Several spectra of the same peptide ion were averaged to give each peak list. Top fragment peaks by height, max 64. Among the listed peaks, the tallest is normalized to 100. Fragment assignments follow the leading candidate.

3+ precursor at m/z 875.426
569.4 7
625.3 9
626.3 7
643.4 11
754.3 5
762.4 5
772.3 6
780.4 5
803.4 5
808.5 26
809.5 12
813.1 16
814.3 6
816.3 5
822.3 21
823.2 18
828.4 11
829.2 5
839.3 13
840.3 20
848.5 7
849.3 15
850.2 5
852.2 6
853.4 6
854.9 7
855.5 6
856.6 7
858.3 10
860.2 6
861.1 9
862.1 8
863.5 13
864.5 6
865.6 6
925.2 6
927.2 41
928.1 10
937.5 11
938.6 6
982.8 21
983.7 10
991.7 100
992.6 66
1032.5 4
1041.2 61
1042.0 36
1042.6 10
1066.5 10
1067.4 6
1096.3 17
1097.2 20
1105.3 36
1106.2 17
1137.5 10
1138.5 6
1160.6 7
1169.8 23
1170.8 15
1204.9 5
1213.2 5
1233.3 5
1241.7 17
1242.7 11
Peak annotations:
- 808.5: y7
- 937.5: y8 +E
- 1066.5: y9 +E
- 1137.5: y10 +A
- 569.4: y10++
- 762.4: y13++ +C(cam)LL
- 813.1: y14++ +T
- 927.2: y16++ +LD
- 991.7: y17++ +E
- 1041.2: y18++ +V
- 1105.3: y19++ +Q
- 1169.8: y20++ +E
- 1213.2: y21++ +S
- 1241.7: y22++ +G
- 828.4: y22+++
- 643.4: b7
- 772.3: b8 +E
- 625.3: b7-H2O
- 754.3: b8-H2O
- 809.5: y7 13C
- 938.6: y8 13C
- 1067.4: y9 13C
- 1138.5: y10 13C
Peptide matches:
1. AAGSEQVELDTC(cam)LLAEEPTQGLHR [secure]
Modifications: carbamidomethylation on C12
Formula: C109H178N32O41S
Theoretical neutral mass: 2623.2548 Da
Share of listed intensity explained: 48%
Residues whose order the peaks leave open: L9-D10, C12-L14, P18-R24

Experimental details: This one is from Rattus norvegicus. These are CID spectra. Low-resolution MS/MS; allow 0.5 m/z on fragment masses.